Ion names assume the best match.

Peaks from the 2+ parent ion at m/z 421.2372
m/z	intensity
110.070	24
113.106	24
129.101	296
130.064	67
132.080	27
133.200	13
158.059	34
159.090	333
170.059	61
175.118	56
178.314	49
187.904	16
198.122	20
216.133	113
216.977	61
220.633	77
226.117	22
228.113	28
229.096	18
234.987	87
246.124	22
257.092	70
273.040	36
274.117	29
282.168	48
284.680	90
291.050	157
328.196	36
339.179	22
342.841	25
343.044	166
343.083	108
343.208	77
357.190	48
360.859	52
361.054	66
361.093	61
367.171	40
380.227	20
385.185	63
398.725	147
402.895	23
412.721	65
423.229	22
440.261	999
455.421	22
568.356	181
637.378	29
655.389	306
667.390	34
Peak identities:
* 175.12 = y1
* 343.21 = y3
* 440.26 = y4
* 220.63 = y4^2
* 568.36 = y5
* 284.68 = y5^2
* 655.39 = y6
* 328.20 = y6^2
* 274.12 = b2
* 423.23 = y4-NH3
* 637.38 = y6-H2O
* 385.19 = b3-NH3
* 246.12 = a2
* 412.72 = p-NH3^2
* 198.12 = SK-H2O internal
* 216.13 = SK internal
* 159.09 = immonium W
Leading candidate: WSKPPAR, probability 0.99
Modifications: none | Molecular formula: C39H60N12O9 | Bonds covered: 5 of 6 | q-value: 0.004 | Neutral mass: 840.460 Da | Cleavage: one end was not made by the enzyme

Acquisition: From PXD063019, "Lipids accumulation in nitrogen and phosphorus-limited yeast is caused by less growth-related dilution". The study's record names Yarrowia lipolytica and Rhodotorula toruloides. Protein cleavage by trypsin. Note that fragmentation was by HCD.